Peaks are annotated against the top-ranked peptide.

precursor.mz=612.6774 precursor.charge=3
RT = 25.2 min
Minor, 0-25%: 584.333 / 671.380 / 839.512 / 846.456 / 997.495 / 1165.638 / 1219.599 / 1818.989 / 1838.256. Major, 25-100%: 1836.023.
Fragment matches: b6 (671.380); y7 (839.512); b9 (997.495); y10 (1165.638); parent (1836.023)
ID: KLTGRDPNDVRPIQAR 0.60 / anything else 0.40
Observed mass: 1835.010 Da

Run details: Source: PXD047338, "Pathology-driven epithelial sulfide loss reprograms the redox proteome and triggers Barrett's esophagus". organism=Homo sapiens. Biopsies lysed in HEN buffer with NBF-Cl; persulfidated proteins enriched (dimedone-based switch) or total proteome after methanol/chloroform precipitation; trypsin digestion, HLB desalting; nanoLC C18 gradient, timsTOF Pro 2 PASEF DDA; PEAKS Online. Conditions of this sample: material: esophageal biopsy. The digesting enzyme was trypsin. Acquired on timsTOF Pro 2.